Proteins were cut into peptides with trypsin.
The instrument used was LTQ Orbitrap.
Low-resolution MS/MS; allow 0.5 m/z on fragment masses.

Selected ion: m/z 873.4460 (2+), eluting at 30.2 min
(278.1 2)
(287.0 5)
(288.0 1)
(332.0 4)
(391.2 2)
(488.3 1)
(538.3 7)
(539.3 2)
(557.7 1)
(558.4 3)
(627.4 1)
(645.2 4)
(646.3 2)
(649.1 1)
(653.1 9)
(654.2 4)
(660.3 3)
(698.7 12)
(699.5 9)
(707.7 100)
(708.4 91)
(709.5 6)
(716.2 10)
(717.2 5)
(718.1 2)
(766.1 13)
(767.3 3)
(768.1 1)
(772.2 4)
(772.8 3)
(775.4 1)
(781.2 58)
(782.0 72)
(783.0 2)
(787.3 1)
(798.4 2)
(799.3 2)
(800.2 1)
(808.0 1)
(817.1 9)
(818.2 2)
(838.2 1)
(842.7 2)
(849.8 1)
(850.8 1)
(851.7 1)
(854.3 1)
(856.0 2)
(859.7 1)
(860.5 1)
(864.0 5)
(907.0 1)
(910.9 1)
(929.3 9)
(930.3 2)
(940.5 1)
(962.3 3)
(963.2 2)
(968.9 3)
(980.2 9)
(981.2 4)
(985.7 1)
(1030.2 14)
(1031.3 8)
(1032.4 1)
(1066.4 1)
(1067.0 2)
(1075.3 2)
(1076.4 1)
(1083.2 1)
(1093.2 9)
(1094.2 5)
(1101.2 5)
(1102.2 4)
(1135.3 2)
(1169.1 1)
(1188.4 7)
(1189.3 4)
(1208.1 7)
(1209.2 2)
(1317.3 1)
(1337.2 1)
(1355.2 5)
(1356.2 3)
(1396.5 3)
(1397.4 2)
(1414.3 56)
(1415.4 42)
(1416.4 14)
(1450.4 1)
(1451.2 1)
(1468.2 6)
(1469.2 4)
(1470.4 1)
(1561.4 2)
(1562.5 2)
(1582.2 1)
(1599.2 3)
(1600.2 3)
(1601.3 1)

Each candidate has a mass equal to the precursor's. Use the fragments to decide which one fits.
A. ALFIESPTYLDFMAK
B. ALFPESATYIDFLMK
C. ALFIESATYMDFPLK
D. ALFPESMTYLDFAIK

The answer is B.

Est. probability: 99%
Identified fragments: y12++ 707.7, y13++ 781.2, y12 1414.3, y12 M+1 1415.4, y8 1030.2, y6 766.1, y12-H2O++ 698.7, b7 716.2, y5 653.1, b8 817.1, b9 980.2, y7 929.3, b10 1093.2, y8 M+1 1031.3, y10 1188.4, b7 M+1 717.2, b10 M+1 1094.2, y9 1101.2, b6 645.2, y10 M+1 1189.3, b3 332.0, b9 M+1 981.2, y13-H2O++ 772.2, y9 M+1 1102.2, y5 M+1 654.2, y6 M+1 767.3, b9-H2O 962.3, y12-H2O 1396.5, b8 M+1 818.2, y7 M+1 930.3, y3 391.2, b6 M+1 646.3